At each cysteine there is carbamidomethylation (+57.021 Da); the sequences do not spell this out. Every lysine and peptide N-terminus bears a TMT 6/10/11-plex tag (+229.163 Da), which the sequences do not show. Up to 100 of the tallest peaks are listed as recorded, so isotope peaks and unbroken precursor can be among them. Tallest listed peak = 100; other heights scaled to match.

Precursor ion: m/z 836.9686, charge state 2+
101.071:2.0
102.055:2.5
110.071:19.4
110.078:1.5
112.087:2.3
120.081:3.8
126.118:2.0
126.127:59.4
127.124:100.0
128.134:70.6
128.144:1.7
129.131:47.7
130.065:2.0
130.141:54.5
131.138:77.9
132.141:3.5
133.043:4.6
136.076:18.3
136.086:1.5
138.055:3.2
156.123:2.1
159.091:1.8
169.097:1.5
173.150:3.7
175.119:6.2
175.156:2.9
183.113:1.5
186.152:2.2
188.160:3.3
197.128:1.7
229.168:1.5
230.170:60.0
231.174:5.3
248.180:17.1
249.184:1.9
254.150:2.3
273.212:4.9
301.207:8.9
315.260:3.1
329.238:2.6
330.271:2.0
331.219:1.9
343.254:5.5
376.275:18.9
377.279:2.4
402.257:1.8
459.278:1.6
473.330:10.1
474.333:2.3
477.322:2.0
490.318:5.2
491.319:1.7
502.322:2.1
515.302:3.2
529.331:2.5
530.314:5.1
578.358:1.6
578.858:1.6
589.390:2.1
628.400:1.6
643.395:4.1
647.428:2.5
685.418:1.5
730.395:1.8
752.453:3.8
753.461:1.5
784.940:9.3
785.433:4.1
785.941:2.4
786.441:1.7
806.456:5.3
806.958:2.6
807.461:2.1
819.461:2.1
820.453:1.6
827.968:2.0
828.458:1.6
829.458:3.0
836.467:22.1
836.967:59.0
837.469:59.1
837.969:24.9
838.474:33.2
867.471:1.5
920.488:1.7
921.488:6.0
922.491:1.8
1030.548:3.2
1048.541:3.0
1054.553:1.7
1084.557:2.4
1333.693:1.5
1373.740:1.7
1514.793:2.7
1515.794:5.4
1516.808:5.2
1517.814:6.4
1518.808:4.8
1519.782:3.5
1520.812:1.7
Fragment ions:
376.275,y1 +K
490.318,y2 +N
589.390,y3 +V
752.453,y4 +Y
867.471,y5 +D
1030.548,y6 +Y
301.207,b1 +A
402.257,b2 +T
459.278,b3 +G
530.314,b4 +A
643.395,b5 +L
806.456,b6 +Y
921.488,b7 +D
1084.557,b8 +Y
273.212,a1
502.322,a4
827.968,precursor-H2O++
828.458,precursor-NH3++
836.967,precursor++
136.076,imm Y
230.170,intact tag
126.118,reporter ion
126.127,reporter ion
127.124,reporter ion
128.134,reporter ion
129.131,reporter ion
130.141,reporter ion
131.138,reporter ion
132.141,reporter ion isotope
231.174,intact tag isotope
377.279,y1 isotope
491.319,y2 isotope
753.461,y4 isotope
807.461,b6 isotope
837.469,precursor++ isotope
837.969,precursor++ 2nd isotope
838.474,precursor++ 3rd isotope
922.491,b7 isotope
Sequences that fit:
1. ATGALYDYVNK (prob. 0.99)
Mods: only the fixed ones; Formula: C71[13C]8H123N15[15N]2O22; Calculated mass: 1671.9238 Da; Matched intensity: 77%; Bonds covered: 10 of 10; Organism: Bos taurus; Measured neutral mass: 1671.923 Da; Order not fixed by the main ion series: none

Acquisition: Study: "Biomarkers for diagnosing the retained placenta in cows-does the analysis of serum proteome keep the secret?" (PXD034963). The biological material was derived from Bos taurus. Sample details: material: serum; time: 12-24 h after calving; mixed groups: retained placenta and physiologic puerperium samples plus pooled internal standard. The enzyme used for digestion was trypsin. Acquisition was done on Q Exactive.